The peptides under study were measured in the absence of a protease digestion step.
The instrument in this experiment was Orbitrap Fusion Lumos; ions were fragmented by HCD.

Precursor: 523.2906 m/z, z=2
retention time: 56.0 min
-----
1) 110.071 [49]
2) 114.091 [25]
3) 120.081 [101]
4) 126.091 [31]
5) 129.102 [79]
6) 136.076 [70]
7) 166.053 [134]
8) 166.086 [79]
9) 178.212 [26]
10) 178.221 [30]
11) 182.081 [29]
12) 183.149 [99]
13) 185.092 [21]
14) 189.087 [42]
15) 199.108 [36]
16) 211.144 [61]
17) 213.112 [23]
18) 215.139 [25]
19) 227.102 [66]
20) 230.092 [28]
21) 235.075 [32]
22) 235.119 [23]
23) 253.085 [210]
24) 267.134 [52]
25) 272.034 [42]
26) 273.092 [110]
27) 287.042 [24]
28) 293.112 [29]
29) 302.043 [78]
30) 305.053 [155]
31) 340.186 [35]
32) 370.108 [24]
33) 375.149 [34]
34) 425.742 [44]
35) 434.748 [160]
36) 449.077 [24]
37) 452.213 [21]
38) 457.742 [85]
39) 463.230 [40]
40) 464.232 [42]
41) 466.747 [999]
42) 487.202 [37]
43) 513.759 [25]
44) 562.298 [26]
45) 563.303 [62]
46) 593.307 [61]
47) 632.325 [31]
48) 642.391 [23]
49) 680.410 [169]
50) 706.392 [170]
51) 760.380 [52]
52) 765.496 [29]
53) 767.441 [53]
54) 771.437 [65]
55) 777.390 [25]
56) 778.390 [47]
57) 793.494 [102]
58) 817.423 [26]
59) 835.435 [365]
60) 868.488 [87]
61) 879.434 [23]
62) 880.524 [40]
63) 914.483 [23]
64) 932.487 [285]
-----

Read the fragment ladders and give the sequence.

The precursor at m/z 523.2906 with charge 2+ has a neutral mass of 1044.567 Da.

y ladder from the C-terminus, baseline water + proton = 19.018:
y1 166.053: +147.035 = M(+15.99)
y2 253.085: +87.032 = S
y? 593.307: +340.222 = a stretch of undetermined residues
y? 706.392: +113.085 = L/I
y? 835.435: +129.043 = E
y? 932.487: +97.052 = P
From the final y ion to the full peptide (MH+): 113.09 = L/I

b ions in order from the N-terminus, measured from a proton (1.007):
b2 211.144: +210.137 = possibly L/I + P
b3 340.186: +129.042 = E
b? 680.410: +340.224 = a stretch of undetermined residues
b? 793.494: +113.084 = L/I
b? 880.524: +87.030 = S
Interval from the last b ion to the full peptide (MH+ less H2O): 147.04 = M(+15.99)

Joining the ladders at b 680.410 and y 593.307: 227.14 = possibly A + R, or L/I + N, or Q + V

What the steps support is LPEL<227.14>LSM[Oxidation]; they leave the rest open. Any L could be I.

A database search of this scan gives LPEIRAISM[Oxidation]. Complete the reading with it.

RA accounts for the 227.14 gap (calc. 227.138).
The whole peptide comes to 1044.564 Da, against 1044.567 measured.

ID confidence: high, 99%
Ion assignments: 166.053 [y(1)], 253.085 [y(2)], 593.307 [y(5)], 706.392 [y(6)], 835.435 [y(7)], 932.487 [y(8)], 466.747 [y(8)++], 211.144 [b(2)], 340.186 [b(3)], 680.410 [b(6)], 793.494 [b(7)], 880.524 [b(8)], 189.087 [y(2)-CH4SO], 235.075 [y(2)-H2O], 642.391 [y(6)-CH4SO], 771.437 [y(7)-CH4SO], 817.423 [y(7)-H2O], 868.488 [y(8)-CH4SO], 914.483 [y(8)-H2O], 434.748 [y(8)-CH4SO++], 457.742 [y(8)-H2O++], 183.149 [a(2)], 765.496 [a(7)], 199.108 [int(PE-CO)], 227.102 [int(PE)]